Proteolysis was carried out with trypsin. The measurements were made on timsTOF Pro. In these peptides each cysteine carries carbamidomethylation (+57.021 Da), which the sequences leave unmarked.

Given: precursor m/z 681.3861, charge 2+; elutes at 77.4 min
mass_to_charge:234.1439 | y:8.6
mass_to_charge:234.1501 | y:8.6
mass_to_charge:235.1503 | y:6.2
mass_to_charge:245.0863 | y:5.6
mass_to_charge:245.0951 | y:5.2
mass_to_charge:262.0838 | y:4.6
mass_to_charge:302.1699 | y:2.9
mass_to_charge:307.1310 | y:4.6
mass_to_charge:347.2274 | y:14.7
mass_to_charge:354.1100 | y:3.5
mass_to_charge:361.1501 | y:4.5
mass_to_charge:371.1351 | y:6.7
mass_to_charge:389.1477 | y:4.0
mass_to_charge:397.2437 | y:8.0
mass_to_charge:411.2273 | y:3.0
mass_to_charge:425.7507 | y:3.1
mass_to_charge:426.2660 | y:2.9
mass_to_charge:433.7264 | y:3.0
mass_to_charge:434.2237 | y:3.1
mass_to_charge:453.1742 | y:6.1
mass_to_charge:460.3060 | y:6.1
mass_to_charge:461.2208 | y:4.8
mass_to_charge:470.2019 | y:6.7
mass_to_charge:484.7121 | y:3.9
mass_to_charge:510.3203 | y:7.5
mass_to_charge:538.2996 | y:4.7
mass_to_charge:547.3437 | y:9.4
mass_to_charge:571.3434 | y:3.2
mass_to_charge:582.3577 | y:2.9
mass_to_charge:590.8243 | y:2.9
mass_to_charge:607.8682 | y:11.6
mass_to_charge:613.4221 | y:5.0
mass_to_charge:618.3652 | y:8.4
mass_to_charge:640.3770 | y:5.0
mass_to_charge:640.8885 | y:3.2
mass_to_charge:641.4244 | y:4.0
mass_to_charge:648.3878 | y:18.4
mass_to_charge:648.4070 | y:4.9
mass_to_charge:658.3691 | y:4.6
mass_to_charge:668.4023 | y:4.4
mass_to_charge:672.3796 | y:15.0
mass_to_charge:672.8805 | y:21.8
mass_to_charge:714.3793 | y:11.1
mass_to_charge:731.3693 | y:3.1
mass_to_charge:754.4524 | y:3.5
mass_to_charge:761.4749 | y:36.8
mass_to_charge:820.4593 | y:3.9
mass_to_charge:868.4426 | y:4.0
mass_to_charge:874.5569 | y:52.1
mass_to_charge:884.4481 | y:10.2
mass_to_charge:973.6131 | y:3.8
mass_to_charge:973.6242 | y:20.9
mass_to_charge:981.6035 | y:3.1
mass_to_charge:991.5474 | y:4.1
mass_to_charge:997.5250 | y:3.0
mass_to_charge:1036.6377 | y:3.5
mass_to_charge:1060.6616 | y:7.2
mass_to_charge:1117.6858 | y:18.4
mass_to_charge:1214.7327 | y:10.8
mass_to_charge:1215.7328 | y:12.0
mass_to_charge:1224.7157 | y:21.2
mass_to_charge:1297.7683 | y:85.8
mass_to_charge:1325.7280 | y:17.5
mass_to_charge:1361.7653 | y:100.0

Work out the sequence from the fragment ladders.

Precursor m/z 681.3861, charge 2+, neutral mass 1360.758 Da.

We read the y series from the C-terminus, starting from water plus a proton (19.018):
y2 234.1439: +215.1261 = a gap that could be K + S
y3 347.2274: +113.0835 = L/I
y4 460.3060: +113.0786 = L/I
y5 547.3437: +87.0377 = S
y6 648.3878: +101.0441 = T
y7 761.4749: +113.0871 = L/I
y8 874.5569: +113.0820 = L/I
y9 973.6242: +99.0673 = V
y10 1060.6616: +87.0374 = S
y11 1117.6858: +57.0242 = G
y12 1214.7327: +97.0469 = P
Delta mass, final y ion to intact peptide (MH+): 147.03 = M(+15.99)

b ladder as read from the N-terminus, with a proton (1.007) as the base:
b2 245.0951: +244.0878 = a gap that could be D + E, or M(+15.99) + P
b4 389.1477: +144.0526 = a gap that could be G + S
b 714.3793: +325.2316 = a gap, not read here

Partial sequence: M(+15.99)PGSVLLTSLL{215.1261}. L stands for leucine or isoleucine, which have the same mass.

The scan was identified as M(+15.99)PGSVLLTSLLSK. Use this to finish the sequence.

215.1261 = SK (calculated 215.127)
Calculated mass 1360.764 Da; observed 1360.758 Da.

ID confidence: firm, 99%
Peak identities: 234.1439 y2 | 245.0951 b2 | 302.1699 int(LTS) | 347.2274 y3 | 361.1501 a4 | 371.1351 b4-H2O | 389.1477 b4 | 460.3060 y4 | 470.2019 b5-H2O | 547.3437 y5 | 607.8682 y12(2+) | 648.3878 y6 | 672.3796 prec-H2O(2+) | 672.8805 prec-NH3(2+) | 714.3793 b7 | 761.4749 y7 | 874.5569 y8 | 884.4481 b9-H2O | 973.6242 y9 | 997.5250 b10-H2O | 1060.6616 y10 | 1117.6858 y11 | 1214.7327 y12 | 1215.7328 y12 iso1 | 1361.7653 prec